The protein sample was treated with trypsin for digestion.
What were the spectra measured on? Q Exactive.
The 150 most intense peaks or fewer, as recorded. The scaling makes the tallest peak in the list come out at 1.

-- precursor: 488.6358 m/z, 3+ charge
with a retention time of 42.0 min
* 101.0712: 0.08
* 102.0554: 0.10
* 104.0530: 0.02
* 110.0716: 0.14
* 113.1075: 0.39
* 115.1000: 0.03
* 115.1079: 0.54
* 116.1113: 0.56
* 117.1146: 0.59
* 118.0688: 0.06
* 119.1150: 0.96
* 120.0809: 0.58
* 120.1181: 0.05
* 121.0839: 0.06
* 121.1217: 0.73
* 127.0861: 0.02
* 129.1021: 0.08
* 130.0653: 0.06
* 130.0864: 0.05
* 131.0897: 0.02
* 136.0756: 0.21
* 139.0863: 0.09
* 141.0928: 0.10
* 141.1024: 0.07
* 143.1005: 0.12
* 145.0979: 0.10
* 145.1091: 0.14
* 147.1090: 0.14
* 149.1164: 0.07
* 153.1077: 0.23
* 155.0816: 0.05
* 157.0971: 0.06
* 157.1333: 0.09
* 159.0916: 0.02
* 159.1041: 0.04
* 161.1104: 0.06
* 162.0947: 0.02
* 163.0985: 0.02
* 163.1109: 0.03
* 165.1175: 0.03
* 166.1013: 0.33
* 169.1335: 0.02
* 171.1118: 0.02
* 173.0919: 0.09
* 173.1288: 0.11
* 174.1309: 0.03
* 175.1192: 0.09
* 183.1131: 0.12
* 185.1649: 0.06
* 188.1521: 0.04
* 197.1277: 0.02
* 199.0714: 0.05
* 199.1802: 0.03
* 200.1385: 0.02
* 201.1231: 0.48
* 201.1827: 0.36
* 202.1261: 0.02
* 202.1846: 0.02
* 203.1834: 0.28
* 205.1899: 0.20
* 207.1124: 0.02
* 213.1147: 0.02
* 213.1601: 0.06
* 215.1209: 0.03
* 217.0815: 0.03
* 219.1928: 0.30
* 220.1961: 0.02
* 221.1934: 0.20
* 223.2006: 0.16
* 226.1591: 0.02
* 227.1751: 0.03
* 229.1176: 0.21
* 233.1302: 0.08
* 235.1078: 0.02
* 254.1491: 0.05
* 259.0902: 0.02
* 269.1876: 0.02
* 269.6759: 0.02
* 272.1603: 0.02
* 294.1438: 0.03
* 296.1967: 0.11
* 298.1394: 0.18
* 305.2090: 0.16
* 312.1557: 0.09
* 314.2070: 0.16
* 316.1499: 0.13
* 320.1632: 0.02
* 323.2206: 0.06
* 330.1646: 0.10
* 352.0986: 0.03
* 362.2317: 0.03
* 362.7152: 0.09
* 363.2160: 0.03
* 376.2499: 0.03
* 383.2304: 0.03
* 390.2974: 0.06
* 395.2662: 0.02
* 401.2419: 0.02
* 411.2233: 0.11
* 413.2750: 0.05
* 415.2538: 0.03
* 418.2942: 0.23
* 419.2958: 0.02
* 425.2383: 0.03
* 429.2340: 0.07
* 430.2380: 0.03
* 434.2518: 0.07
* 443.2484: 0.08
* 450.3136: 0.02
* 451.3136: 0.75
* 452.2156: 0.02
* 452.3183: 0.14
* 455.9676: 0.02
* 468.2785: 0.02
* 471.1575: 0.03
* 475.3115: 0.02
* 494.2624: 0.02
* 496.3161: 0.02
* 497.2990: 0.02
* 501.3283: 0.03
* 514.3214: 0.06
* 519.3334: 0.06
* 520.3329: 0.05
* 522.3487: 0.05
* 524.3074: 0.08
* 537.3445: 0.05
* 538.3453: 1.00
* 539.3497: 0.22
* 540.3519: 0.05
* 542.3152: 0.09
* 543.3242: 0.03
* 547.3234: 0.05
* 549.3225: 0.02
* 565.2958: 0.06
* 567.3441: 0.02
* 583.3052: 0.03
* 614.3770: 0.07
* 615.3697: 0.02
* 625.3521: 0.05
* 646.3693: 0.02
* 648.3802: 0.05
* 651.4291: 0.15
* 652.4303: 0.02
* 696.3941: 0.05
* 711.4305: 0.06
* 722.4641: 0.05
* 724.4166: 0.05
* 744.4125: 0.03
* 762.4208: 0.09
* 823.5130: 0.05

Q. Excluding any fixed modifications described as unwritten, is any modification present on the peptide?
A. Yes. On the peptide: an iTRAQ 8-plex tag on K11.

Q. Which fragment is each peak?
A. 451.3136 y1, 226.1591 y1(2+), 538.3453 y2, 269.6759 y2(2+), 651.4291 y3, 722.4641 y4, 823.5130 y5, 229.1176 b2, 316.1499 b3, 429.2340 b4, 542.3152 b5, 520.3329 y2-18, 298.1394 b3-18, 411.2233 b4-18, 524.3074 b5-18, 724.4166 b7-18, 201.1231 a2, 514.3214 a5, 254.1491 internal VTA-18, 272.1603 internal VTA, 296.1967 internal SLL-18, 312.1557 internal ESL-18, 314.2070 internal SLL, 330.1646 internal ESL, 413.2750 internal SLLV, 443.2484 internal ESLL, 102.0554 Imm-E, 305.2090 tag ion, 113.1075 reporter, 115.1079 reporter, 116.1113 reporter, 117.1146 reporter, 119.1150 reporter, 120.1181 reporter, 121.1217 reporter, 202.1261 a2 13C, 430.2380 b4 13C, 452.3183 y1 13C, 539.3497 y2 13C, 540.3519 y2 13C2, 652.4303 y3 13C

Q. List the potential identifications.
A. VESLLVTAISK[iTRAQ8plex] [secure]